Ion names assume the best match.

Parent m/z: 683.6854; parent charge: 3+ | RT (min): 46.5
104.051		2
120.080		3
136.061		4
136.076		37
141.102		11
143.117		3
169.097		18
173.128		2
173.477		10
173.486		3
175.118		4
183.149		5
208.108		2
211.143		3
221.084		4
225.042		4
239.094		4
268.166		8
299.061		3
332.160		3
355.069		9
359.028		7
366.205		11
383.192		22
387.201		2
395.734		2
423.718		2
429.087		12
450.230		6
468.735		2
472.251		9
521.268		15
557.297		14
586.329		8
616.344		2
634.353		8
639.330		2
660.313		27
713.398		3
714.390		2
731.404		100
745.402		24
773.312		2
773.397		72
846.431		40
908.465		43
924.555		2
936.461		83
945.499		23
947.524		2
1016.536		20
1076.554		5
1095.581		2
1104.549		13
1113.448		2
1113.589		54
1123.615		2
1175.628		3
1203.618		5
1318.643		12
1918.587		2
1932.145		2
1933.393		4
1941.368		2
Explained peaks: y1 +R (175.118) | y4 +STS (450.230) | y5 +A (521.268) | y6 +L (634.353) | y7 +P (731.404) | y7++ (366.205) | y8 +D (846.431) | y8++ (423.718) | y9 +V (945.499) | y10 +A (1016.536) | y11 +P (1113.589) | y11++ (557.297) | b4 (472.251) | b6 +MG (660.313) | b7 +L (773.397) | b7++ (387.201) | b8 +Y (936.461) | b8++ (468.735) | b10 +PA (1104.549) | b11 +V (1203.618) | b12 +D (1318.643) | y6-H2O (616.344) | y7-H2O (713.398) | y11-H2O (1095.581) | a7 (745.402) | a8 (908.465) | a10 (1076.554) | a11 (1175.628) | PA-CO internal (141.102) | PA internal (169.097) | PL-CO internal (183.149) | PL internal (211.143) | PAV internal (268.166) | YPA internal (332.160) | PAVD internal (383.192) | immonium M (104.051) | immonium Y (136.076)
Matches:
* RISDMGLYPAVDPLASTSR (firm)
Chemical formula: C88H145N25O29S
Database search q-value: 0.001
Protein: ATP synthase subunit beta (atpD, T0BYW2)
Species: Alicyclobacillus acidoterrestris
Order not fixed by the main ion series: R1-D4, M5-G6, S16-S18

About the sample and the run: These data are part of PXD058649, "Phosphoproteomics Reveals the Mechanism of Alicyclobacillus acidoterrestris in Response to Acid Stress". organism=Alicyclobacillus acidoterrestris. Sample conditions: material: cells; medium: AAM medium. Enzyme: trypsin. Measured on Q Exactive HF (HCD).